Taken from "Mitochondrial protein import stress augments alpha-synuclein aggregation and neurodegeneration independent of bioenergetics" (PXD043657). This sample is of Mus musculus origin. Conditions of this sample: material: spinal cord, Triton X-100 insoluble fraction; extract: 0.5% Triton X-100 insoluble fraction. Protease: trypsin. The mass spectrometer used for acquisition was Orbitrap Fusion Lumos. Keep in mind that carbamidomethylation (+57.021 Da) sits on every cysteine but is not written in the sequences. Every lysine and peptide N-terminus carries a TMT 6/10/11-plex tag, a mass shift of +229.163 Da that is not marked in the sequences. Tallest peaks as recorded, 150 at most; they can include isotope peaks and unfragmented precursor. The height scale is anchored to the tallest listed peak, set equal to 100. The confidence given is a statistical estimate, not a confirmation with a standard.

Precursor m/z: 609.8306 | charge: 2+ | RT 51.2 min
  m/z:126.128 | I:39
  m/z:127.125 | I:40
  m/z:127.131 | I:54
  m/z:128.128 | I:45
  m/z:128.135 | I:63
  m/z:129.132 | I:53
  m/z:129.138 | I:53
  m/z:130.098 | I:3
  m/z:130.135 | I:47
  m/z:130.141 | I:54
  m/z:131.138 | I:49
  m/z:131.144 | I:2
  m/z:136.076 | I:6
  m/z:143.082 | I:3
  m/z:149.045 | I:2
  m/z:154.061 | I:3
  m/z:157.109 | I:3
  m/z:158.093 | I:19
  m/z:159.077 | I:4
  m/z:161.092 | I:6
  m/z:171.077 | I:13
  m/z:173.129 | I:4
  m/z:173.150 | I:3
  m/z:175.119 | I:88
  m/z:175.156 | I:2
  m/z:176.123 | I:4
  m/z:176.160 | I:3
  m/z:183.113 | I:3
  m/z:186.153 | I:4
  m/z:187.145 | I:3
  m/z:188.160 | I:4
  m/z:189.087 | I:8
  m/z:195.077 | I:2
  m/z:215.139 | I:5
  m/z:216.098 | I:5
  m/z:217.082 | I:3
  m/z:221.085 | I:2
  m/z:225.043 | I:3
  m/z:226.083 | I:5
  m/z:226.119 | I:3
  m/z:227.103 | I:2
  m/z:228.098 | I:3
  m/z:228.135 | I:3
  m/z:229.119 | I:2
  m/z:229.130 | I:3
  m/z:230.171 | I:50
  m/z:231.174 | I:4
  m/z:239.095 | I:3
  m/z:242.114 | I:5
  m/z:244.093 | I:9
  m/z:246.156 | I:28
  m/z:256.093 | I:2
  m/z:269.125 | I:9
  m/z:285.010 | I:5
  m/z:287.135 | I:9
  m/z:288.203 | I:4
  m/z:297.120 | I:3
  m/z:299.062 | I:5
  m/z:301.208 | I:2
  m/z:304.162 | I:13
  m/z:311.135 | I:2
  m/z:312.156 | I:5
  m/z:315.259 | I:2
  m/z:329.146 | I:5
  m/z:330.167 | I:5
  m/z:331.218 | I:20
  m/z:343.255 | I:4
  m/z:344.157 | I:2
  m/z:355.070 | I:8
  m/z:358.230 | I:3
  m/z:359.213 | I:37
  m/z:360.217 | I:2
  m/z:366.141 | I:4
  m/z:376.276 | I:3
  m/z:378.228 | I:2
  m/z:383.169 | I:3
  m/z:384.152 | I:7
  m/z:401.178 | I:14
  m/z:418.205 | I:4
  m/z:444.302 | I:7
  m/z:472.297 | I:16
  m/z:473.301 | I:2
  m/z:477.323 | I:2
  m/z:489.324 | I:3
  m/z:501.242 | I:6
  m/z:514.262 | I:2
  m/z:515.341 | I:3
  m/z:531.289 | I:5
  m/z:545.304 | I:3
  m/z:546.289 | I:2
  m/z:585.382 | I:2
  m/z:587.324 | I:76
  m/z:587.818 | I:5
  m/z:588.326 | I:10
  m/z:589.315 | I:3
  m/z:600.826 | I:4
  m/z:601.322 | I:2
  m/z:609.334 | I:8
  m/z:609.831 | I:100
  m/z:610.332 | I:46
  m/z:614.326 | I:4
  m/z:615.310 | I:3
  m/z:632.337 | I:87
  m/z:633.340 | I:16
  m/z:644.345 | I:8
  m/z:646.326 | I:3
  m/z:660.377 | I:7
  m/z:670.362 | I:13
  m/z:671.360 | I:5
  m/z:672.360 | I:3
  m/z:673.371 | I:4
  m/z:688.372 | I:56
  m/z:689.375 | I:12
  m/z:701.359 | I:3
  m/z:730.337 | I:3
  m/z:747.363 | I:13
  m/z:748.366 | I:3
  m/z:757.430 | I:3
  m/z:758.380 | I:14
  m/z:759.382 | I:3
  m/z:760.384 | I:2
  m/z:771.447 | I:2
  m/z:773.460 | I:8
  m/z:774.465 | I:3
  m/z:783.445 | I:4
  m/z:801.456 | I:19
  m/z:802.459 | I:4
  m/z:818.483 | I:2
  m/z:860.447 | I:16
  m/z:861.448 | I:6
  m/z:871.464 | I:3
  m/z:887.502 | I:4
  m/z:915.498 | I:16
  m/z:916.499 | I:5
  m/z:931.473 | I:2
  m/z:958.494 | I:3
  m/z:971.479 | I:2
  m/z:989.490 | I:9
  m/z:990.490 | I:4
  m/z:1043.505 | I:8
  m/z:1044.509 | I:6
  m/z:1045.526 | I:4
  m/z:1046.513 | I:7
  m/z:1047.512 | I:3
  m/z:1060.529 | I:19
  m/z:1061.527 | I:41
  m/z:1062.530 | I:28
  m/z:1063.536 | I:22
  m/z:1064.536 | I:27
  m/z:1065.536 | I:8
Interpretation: EIDTLNER
Estimated confidence: 0.99
Other contenders: none in contention
Mods: only the fixed ones
Formula: C48[13C]4H88N13[15N]O19
Theoretical neutral mass: 1217.6455 Da
Precursor mass error: +1.0 ppm
Bond coverage: 7 of 7
Species: Mus musculus
Measured neutral mass: 1217.647 Da
Explained peaks:
tag reporter 126.128
tag reporter 127.125
tag reporter 127.131
tag reporter 128.128
tag reporter 128.135
tag reporter 129.132
tag reporter 129.138
tag reporter 130.135
tag reporter 130.141
tag reporter 131.138
tag reporter 131.144
y1-H2O+ 157.109
y1-NH3+ 158.093
y1+ 175.119
y1+ iso1 176.123
internal TL-CO 187.145
internal DT-CO 189.087
internal TL 215.139
internal NE-CO 216.098
internal DT 217.082
internal NE-H2O 226.083
internal LN 228.135
internal ID 229.119
whole tag 230.171
whole tag iso1 231.174
internal NE 244.093
y2-NH3+ 287.135
y2+ 304.162
internal IDT-H2O 312.156
internal IDT 330.167
a1+ 331.218
b1+ 359.213
b1+ iso1 360.217
y3-NH3+ 401.178
y3+ 418.205
a2+ 444.302
b2+ 472.297
b2+ iso1 473.301
y4-NH3+ 514.262
y4+ 531.289
b3+ 587.324
b3+ iso1 588.326
parent-H2O++ 600.826
parent-H2O++ iso1 601.322
parent++ 609.831
parent++ iso1 610.332
y5-H2O+ 614.326
y5-NH3+ 615.310
y5+ 632.337
y5+ iso1 633.340
a4+ 660.377
b4-H2O+ 670.362
b4-H2O+ iso1 671.360
b4-H2O+ iso2 672.360
b4+ 688.372
b4+ iso1 689.375
y6-NH3+ 730.337
y6+ 747.363
y6+ iso1 748.366
a5+ 773.460
a5+ iso1 774.465
b5-H2O+ 783.445
b5+ 801.456
b5+ iso1 802.459
y7+ 860.447
y7+ iso1 861.448
a6+ 887.502
b6+ 915.498
b6+ iso1 916.499